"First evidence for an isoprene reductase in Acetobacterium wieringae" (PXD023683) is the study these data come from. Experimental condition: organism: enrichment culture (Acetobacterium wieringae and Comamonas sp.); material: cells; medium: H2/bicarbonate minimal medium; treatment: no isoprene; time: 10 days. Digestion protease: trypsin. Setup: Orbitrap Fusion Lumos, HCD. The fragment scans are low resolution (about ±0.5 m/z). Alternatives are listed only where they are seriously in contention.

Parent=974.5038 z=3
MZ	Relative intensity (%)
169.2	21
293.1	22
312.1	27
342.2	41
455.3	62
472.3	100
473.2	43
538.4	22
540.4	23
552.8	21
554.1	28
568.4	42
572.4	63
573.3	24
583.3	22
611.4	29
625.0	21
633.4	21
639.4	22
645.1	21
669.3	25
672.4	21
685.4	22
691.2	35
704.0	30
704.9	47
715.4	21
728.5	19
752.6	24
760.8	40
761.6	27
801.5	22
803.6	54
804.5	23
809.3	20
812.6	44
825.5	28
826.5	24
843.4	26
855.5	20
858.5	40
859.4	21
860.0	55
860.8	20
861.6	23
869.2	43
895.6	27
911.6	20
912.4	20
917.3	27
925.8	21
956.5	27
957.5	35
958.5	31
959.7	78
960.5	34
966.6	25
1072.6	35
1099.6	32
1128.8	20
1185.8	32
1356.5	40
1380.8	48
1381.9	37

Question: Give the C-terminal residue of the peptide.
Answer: The residue is lysine (K).

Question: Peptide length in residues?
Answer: It has 28 residues.

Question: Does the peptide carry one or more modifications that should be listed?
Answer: Modifications to report: none.

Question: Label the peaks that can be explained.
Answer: 472.3 is y4, 672.4 is y6, 801.5 is y7, 858.5 is y8, 959.7 is y9, 1072.6 is y10, 1185.8 is y11, 895.6 is y17^2, 1099.6 is y21^2, 1356.5 is y26^2, 611.4 is b6, 760.8 is b15^2, 825.5 is b16^2, 869.2 is b17^2, 925.8 is b18^2, 568.4 is y5-NH3, 860.0 is b17-H2O^2, 583.3 is a6, 473.2 is y4 13C, 859.4 is y8 13C, 960.5 is y9 13C

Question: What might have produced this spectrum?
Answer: IPVDGEILTGHSSVDESLLTGESLPVEK
P(correct): 0.99
Lower-ranked matches: none found